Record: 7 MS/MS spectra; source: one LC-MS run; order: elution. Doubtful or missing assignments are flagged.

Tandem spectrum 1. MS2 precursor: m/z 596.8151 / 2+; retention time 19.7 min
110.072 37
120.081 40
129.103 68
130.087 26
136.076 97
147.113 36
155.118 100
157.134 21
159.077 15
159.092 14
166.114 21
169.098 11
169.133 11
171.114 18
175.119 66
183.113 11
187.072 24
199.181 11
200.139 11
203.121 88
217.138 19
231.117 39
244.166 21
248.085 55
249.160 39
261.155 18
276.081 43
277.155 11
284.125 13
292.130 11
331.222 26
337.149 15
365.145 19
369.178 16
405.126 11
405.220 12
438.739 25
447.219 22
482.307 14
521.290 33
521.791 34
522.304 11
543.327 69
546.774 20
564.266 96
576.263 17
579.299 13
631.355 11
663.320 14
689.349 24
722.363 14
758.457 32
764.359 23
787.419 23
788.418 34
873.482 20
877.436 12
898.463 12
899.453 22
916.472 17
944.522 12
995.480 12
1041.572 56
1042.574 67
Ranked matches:
  LYQVLEGENK	high
Elemental formula: C53H85N13O18; Bonds covered: 7 of 9; From protein: HAUS augmin-like complex subunit 3 (HAUS3, Q68CZ6); Precursor neutral mass: 1191.616 Da
Identified fragments:
110.072 37 unknown
120.081 40 unknown
129.103 68 y1-H2O
130.087 26 y1-NH3
136.076 97 imm Y
147.113 36 y1
155.118 100 unknown
157.134 21 unknown
159.077 15 unknown
159.092 14 unknown
166.114 21 unknown
169.098 11 unknown
169.133 11 unknown
171.114 18 unknown
175.119 66 unknown
183.113 11 unknown
187.072 24 unknown
199.181 11 unknown
200.139 11 unknown
203.121 88 unknown
217.138 19 unknown
231.117 39 unknown
244.166 21 unknown
248.085 55 unknown
249.160 39 a2
261.155 18 y2
276.081 43 unknown
277.155 11 b2
284.125 13 unknown
292.130 11 unknown
331.222 26 unknown
337.149 15 unknown
365.145 19 unknown
369.178 16 unknown
405.126 11 unknown
405.220 12 b3
438.739 25 unknown
447.219 22 y4
482.307 14 unknown
521.290 33 unknown
521.791 34 unknown
522.304 11 unknown
543.327 69 unknown
546.774 20 unknown
564.266 96 unknown
576.263 17 y5
579.299 13 unknown
631.355 11 unknown
663.320 14 unknown
689.349 24 y6
722.363 14 unknown
758.457 32 unknown
764.359 23 unknown
787.419 23 unknown
788.418 34 y7
873.482 20 unknown
877.436 12 unknown
898.463 12 y8-H2O
899.453 22 y8-NH3
916.472 17 y8
944.522 12 unknown
995.480 12 unknown
1041.572 56 unknown
1042.574 67 unknown
Further peaks fit a co-eluting peptide: VMLGETNPADSKPGTIR/3 at m/z 595.98, with 175.119 (y1), 231.117 (b2), 543.327 (y5), 758.457 (y7), 873.482 (y8), 944.522 (y9), 1041.572 (y10)

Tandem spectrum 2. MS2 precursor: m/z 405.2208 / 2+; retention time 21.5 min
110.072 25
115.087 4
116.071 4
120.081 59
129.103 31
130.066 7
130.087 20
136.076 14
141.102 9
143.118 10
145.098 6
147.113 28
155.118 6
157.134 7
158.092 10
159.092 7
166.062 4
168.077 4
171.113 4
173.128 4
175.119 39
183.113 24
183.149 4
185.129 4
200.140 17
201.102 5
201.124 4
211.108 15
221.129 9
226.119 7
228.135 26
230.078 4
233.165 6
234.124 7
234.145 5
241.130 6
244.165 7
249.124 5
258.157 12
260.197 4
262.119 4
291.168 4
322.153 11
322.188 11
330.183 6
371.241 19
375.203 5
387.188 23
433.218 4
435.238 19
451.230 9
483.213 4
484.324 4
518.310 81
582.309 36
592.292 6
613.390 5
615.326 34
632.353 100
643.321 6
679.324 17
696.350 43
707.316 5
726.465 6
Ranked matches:
  AGVFPYR	medium
Precursor neutral mass: 808.427 Da
Identified fragments:
110.072 25 unknown
115.087 4 unknown
116.071 4 unknown
120.081 59 imm F
129.103 31 unknown
130.066 7 unknown
130.087 20 unknown
136.076 14 imm Y
141.102 9 unknown
143.118 10 unknown
145.098 6 unknown
147.113 28 unknown
155.118 6 unknown
157.134 7 unknown
158.092 10 y1-NH3
159.092 7 unknown
166.062 4 unknown
168.077 4 unknown
171.113 4 unknown
173.128 4 unknown
175.119 39 y1
183.113 24 unknown
183.149 4 unknown
185.129 4 unknown
200.140 17 a3
201.102 5 unknown
201.124 4 unknown
211.108 15 unknown
221.129 9 unknown
226.119 7 unknown
228.135 26 b3
230.078 4 unknown
233.165 6 unknown
234.124 7 unknown
234.145 5 unknown
241.130 6 unknown
244.165 7 unknown
249.124 5 unknown
258.157 12 unknown
260.197 4 unknown
262.119 4 unknown
291.168 4 unknown
322.153 11 unknown
322.188 11 unknown
330.183 6 unknown
371.241 19 unknown
375.203 5 b4
387.188 23 unknown
433.218 4 unknown
435.238 19 y3
451.230 9 unknown
483.213 4 unknown
484.324 4 unknown
518.310 81 unknown
582.309 36 y4
592.292 6 unknown
613.390 5 unknown
615.326 34 unknown
632.353 100 unknown
643.321 6 unknown
679.324 17 unknown
696.350 43 unknown
707.316 5 unknown
726.465 6 unknown

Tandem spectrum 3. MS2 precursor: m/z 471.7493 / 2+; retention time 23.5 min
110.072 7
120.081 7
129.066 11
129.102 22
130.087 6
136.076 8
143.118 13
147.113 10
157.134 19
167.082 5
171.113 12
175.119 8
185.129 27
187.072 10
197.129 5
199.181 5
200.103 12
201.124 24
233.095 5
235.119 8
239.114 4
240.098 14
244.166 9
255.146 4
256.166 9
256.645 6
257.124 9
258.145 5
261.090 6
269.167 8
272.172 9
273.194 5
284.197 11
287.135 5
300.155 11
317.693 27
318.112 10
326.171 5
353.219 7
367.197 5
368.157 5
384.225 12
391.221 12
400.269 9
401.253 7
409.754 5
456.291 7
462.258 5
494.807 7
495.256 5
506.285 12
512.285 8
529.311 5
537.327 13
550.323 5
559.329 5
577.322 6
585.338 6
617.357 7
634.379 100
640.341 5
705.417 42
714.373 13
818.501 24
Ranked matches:
  DIEEAIPR	fairly high
Elemental formula: C40H67N11O15; Bonds covered: 5 of 7; From protein: Protein wntless homolog (WLS, Q5T9L3); Precursor neutral mass: 941.484 Da
Identified fragments:
110.072 7 unknown
120.081 7 unknown
129.066 11 unknown
129.102 22 unknown
130.087 6 unknown
136.076 8 unknown
143.118 13 unknown
147.113 10 unknown
157.134 19 unknown
167.082 5 unknown
171.113 12 unknown
175.119 8 y1
185.129 27 unknown
187.072 10 unknown
197.129 5 unknown
199.181 5 unknown
200.103 12 unknown
201.124 24 a2
233.095 5 unknown
235.119 8 unknown
239.114 4 unknown
240.098 14 unknown
244.166 9 unknown
255.146 4 y2-NH3
256.166 9 unknown
256.645 6 unknown
257.124 9 unknown
258.145 5 unknown
261.090 6 unknown
269.167 8 unknown
272.172 9 y2
273.194 5 unknown
284.197 11 unknown
287.135 5 unknown
300.155 11 unknown
317.693 27 unknown
318.112 10 unknown
326.171 5 unknown
353.219 7 unknown
367.197 5 unknown
368.157 5 unknown
384.225 12 unknown
391.221 12 unknown
400.269 9 unknown
401.253 7 unknown
409.754 5 unknown
456.291 7 y4
462.258 5 unknown
494.807 7 unknown
495.256 5 unknown
506.285 12 unknown
512.285 8 unknown
529.311 5 unknown
537.327 13 unknown
550.323 5 unknown
559.329 5 unknown
577.322 6 unknown
585.338 6 y5
617.357 7 unknown
634.379 100 unknown
640.341 5 unknown
705.417 42 unknown
714.373 13 y6
818.501 24 unknown

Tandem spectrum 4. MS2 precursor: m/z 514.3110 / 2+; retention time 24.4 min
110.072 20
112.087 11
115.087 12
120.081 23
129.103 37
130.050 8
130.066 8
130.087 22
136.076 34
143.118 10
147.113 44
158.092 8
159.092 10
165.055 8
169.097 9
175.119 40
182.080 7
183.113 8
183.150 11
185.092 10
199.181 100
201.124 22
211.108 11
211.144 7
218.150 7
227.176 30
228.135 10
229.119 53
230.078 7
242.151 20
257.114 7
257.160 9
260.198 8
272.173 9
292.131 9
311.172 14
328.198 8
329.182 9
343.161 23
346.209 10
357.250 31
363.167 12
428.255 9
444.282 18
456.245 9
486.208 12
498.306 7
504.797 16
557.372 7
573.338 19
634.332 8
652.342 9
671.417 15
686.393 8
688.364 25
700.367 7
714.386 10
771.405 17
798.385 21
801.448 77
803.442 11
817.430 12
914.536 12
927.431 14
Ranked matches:
  IILDNLQAK	high
Elemental formula: C46H82N12O14; Bonds covered: 7 of 8; From protein: von Willebrand factor A domain-containing protein 8 (VWA8, A3KMH1); Precursor neutral mass: 1026.607 Da
Identified fragments:
110.072 20 unknown
112.087 11 unknown
115.087 12 unknown
120.081 23 unknown
129.103 37 y1-H2O
130.050 8 unknown
130.066 8 unknown
130.087 22 y1-NH3
136.076 34 unknown
143.118 10 unknown
147.113 44 y1
158.092 8 unknown
159.092 10 unknown
165.055 8 unknown
169.097 9 unknown
175.119 40 unknown
182.080 7 unknown
183.113 8 unknown
183.150 11 unknown
185.092 10 unknown
199.181 100 a2
201.124 22 y2-NH3
211.108 11 unknown
211.144 7 unknown
218.150 7 y2
227.176 30 b2
228.135 10 unknown
229.119 53 unknown
230.078 7 unknown
242.151 20 unknown
257.114 7 unknown
257.160 9 unknown
260.198 8 unknown
272.173 9 unknown
292.131 9 unknown
311.172 14 unknown
328.198 8 y3-H2O
329.182 9 y3-NH3
343.161 23 int(LDN)
346.209 10 y3
357.250 31 unknown
363.167 12 unknown
428.255 9 unknown
444.282 18 unknown
456.245 9 int(ILDN)
486.208 12 unknown
498.306 7 unknown
504.797 16 unknown
557.372 7 unknown
573.338 19 y5
634.332 8 unknown
652.342 9 unknown
671.417 15 unknown
686.393 8 unknown
688.364 25 y6
700.367 7 unknown
714.386 10 unknown
771.405 17 unknown
798.385 21 unknown
801.448 77 y7
803.442 11 unknown
817.430 12 unknown
914.536 12 y8
927.431 14 unknown

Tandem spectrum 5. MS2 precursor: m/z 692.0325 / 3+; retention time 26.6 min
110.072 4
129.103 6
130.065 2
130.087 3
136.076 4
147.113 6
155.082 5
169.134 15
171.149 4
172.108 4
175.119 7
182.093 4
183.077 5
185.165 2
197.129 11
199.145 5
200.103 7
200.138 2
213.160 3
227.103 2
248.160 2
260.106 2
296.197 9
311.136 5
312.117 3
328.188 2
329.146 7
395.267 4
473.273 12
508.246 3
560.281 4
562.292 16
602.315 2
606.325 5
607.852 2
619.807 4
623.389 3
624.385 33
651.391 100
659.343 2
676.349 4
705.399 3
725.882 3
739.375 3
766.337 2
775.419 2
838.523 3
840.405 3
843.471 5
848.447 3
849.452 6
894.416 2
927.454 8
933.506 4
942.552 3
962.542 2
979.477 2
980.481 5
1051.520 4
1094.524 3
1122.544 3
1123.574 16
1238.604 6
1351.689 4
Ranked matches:
  QAEPVVVLDPVSTHEPQTK	high
Elemental formula: C91H148N24O31; Bonds covered: 13 of 18; From protein: Shootin-1 (SHTN1, A0MZ66); Precursor neutral mass: 2073.076 Da
Identified fragments:
110.072 4 imm H
129.103 6 y1-H2O
130.065 2 unknown
130.087 3 y1-NH3
136.076 4 unknown
147.113 6 y1
155.082 5 unknown
169.134 15 unknown
171.149 4 unknown
172.108 4 a2
175.119 7 unknown
182.093 4 b2-H2O
183.077 5 b2-NH3
185.165 2 unknown
197.129 11 unknown
199.145 5 unknown
200.103 7 b2
200.138 2 unknown
213.160 3 unknown
227.103 2 unknown
248.160 2 y2
260.106 2 unknown
296.197 9 int(PVV)
311.136 5 b3-H2O
312.117 3 b3-NH3
328.188 2 int(VLD)
329.146 7 b3
395.267 4 int(PVVV)
473.273 12 y4
508.246 3 b5-NH3
560.281 4 unknown
562.292 16 y10++
602.315 2 y5
606.325 5 b6-H2O
607.852 2 unknown
619.807 4 y11++
623.389 3 unknown
624.385 33 unknown
651.391 100 unknown
659.343 2 unknown
676.349 4 y12++
705.399 3 b7-H2O
725.882 3 y13++
739.375 3 y6
766.337 2 unknown
775.419 2 y14++
838.523 3 unknown
840.405 3 unknown
843.471 5 unknown
848.447 3 unknown
849.452 6 unknown
894.416 2 unknown
927.454 8 y8
933.506 4 b9-H2O
942.552 3 unknown
962.542 2 unknown
979.477 2 unknown
980.481 5 unknown
1051.520 4 unknown
1094.524 3 unknown
1122.544 3 unknown
1123.574 16 y10
1238.604 6 y11
1351.689 4 y12

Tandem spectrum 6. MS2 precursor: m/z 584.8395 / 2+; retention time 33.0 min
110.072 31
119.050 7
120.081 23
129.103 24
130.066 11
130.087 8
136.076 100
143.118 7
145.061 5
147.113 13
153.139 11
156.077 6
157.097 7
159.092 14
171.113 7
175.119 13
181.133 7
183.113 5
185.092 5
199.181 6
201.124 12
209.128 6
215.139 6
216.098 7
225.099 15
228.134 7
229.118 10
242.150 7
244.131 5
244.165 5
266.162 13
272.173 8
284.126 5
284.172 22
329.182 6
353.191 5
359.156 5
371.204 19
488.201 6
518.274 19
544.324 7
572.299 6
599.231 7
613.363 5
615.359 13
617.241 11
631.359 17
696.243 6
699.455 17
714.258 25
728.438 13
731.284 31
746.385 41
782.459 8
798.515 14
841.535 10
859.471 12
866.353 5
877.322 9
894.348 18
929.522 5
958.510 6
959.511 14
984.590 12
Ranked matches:
  SPGEVLALVQR	fairly high
Elemental formula: C51H89N15O16; Bonds covered: 4 of 10; From protein: HAUS augmin-like complex subunit 5 (HAUS5, O94927); Precursor neutral mass: 1167.664 Da
Identified fragments:
110.072 31 unknown
119.050 7 unknown
120.081 23 unknown
129.103 24 unknown
130.066 11 unknown
130.087 8 unknown
136.076 100 unknown
143.118 7 unknown
145.061 5 unknown
147.113 13 unknown
153.139 11 unknown
156.077 6 unknown
157.097 7 a2
159.092 14 unknown
171.113 7 unknown
175.119 13 y1
181.133 7 unknown
183.113 5 unknown
185.092 5 b2
199.181 6 unknown
201.124 12 unknown
209.128 6 unknown
215.139 6 unknown
216.098 7 unknown
225.099 15 unknown
228.134 7 unknown
229.118 10 unknown
242.150 7 unknown
244.131 5 unknown
244.165 5 unknown
266.162 13 unknown
272.173 8 unknown
284.126 5 unknown
284.172 22 unknown
329.182 6 unknown
353.191 5 unknown
359.156 5 unknown
371.204 19 unknown
488.201 6 unknown
518.274 19 unknown
544.324 7 unknown
572.299 6 unknown
599.231 7 unknown
613.363 5 unknown
615.359 13 unknown
617.241 11 unknown
631.359 17 unknown
696.243 6 unknown
699.455 17 y6
714.258 25 unknown
728.438 13 unknown
731.284 31 unknown
746.385 41 unknown
782.459 8 unknown
798.515 14 y7
841.535 10 unknown
859.471 12 unknown
866.353 5 unknown
877.322 9 unknown
894.348 18 unknown
929.522 5 unknown
958.510 6 unknown
959.511 14 unknown
984.590 12 y9

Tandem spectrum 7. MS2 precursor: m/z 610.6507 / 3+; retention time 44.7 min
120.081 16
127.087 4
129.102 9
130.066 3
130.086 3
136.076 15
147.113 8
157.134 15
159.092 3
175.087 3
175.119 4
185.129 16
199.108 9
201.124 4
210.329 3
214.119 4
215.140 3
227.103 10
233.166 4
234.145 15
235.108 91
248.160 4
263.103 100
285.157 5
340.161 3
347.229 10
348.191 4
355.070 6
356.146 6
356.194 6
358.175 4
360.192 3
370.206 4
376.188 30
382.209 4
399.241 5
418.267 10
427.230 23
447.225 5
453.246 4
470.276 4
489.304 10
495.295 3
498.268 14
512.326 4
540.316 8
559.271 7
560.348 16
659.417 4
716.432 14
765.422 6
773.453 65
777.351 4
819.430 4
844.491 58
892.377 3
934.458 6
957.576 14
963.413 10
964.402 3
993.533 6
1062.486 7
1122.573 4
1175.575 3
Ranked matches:
  IALTGGAALVADYGHDGTK	fairly high
Elemental formula: C80H128N22O27; Bonds covered: 8 of 18; From protein: Protein arginine methyltransferase NDUFAF7, mitochondrial (NDUFAF7, Q7L592); Precursor neutral mass: 1828.930 Da
Identified fragments:
120.081 16 unknown
127.087 4 unknown
129.102 9 y1-H2O
130.066 3 unknown
130.086 3 y1-NH3
136.076 15 imm Y
147.113 8 y1
157.134 15 a2
159.092 3 unknown
175.087 3 unknown
175.119 4 unknown
185.129 16 b2
199.108 9 unknown
201.124 4 unknown
210.329 3 unknown
214.119 4 unknown
215.140 3 unknown
227.103 10 unknown
233.166 4 unknown
234.145 15 unknown
235.108 91 unknown
248.160 4 y2
263.103 100 unknown
285.157 5 unknown
340.161 3 unknown
347.229 10 unknown
348.191 4 unknown
355.070 6 unknown
356.146 6 unknown
356.194 6 unknown
358.175 4 unknown
360.192 3 unknown
370.206 4 unknown
376.188 30 unknown
382.209 4 unknown
399.241 5 unknown
418.267 10 unknown
427.230 23 unknown
447.225 5 unknown
453.246 4 unknown
470.276 4 unknown
489.304 10 unknown
495.295 3 b6-H2O
498.268 14 unknown
512.326 4 unknown
540.316 8 unknown
559.271 7 unknown
560.348 16 unknown
659.417 4 unknown
716.432 14 unknown
765.422 6 unknown
773.453 65 unknown
777.351 4 y7
819.430 4 unknown
844.491 58 unknown
892.377 3 y8
934.458 6 unknown
957.576 14 unknown
963.413 10 y9
964.402 3 unknown
993.533 6 unknown
1062.486 7 y10
1122.573 4 unknown
1175.575 3 y11
Further peaks fit a co-eluting peptide: DFLAGGVAAAISK/2 at m/z 610.34, with 234.145 (y2), 263.103 (b2), 347.229 (y3), 376.188 (b3), 418.267 (y4), 447.225 (b4), 489.304 (y5), 716.432 (y8), 773.453 (y9), 844.491 (y10), 957.576 (y11)

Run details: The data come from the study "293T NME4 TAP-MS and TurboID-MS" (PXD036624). The sample was taken from Homo sapiens. Proteins were cut into peptides with trypsin. Fragmentation: HCD; instrument: Q Exactive HF.